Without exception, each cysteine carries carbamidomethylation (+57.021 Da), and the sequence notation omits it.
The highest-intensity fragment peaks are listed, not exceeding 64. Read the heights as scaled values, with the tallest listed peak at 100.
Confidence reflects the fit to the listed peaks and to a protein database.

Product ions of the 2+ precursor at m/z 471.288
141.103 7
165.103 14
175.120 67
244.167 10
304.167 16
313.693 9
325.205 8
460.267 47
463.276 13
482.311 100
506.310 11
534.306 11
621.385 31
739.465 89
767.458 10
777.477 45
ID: FK[+27.9949]RPPLR
Assignment confidence: 85%
Alternative assignments: [+27.9949]-FKRPPLR (5%)
Localization is not certain.
Modifications: formylation on K2
Elemental formula: C44H72N14O9
Calculated monoisotopic mass: 940.5607 Da
Matched intensity: 83%
Precursor neutral mass: 940.561 Da
Order taken from the database: F1-K2, P4-L6
Marked peaks under the best match: y1+ = 175.120, b2+ = 304.167, b3+ = 460.267, y4+ = 482.311, y5-NH3+ = 621.385, a6+ = 739.465, b6+ = 767.458, y6-NH3+ = 777.477

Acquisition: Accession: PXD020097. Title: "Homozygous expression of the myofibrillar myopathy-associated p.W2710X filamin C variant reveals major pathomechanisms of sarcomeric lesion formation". Species: Mus musculus. The sample: material: soleus muscle fiber sarcoplasm, laser-microdissected; extract: tryptic digest. Proteins were digested with trypsin. Tandem mass spectra were obtained on Q Exactive.